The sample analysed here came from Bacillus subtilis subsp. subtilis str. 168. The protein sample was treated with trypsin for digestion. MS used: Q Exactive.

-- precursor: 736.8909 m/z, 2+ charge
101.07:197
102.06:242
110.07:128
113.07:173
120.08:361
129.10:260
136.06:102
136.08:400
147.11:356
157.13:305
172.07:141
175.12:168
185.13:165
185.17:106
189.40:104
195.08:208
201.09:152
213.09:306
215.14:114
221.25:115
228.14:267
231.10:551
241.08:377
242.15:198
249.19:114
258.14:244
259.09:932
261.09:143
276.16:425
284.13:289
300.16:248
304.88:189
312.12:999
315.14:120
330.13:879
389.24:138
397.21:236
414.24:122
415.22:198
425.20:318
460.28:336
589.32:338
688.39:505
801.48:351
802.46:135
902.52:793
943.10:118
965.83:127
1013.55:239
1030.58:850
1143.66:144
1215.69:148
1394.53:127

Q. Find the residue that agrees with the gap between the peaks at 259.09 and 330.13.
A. The peaks are 71.04 apart, matching alanine (A) with residue mass 71.04.

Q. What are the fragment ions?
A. y1 = 147.11; y2 = 276.16; y3 = 389.24; y4 = 460.28; y5 = 589.32; y6 = 688.39; y7 = 801.48; y8 = 902.52; y9 = 1030.58; y10 = 1143.66; b2 = 259.09; b3 = 330.13; y1-H2O = 129.10; y2-H2O = 258.14; y9-NH3 = 1013.55; b2-H2O = 241.08; b3-H2O = 312.12; b4-H2O = 425.20; a1 = 102.06; a2 = 231.10; internal AL-CO = 157.13; internal AL = 185.13; internal EA = 201.09; internal TI = 215.14; internal LQ = 242.15; internal VEA = 300.16; internal ALQT = 414.24; immonium Q = 101.07

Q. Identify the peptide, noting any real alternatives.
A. EEALQTIVEAIEK
How sure: high

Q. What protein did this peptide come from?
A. Enolase (eno, P37869), residues 216 to 228.

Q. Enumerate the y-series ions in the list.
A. y1, y2, y3, y4, y5, y6, y7, y8, y9 and y10.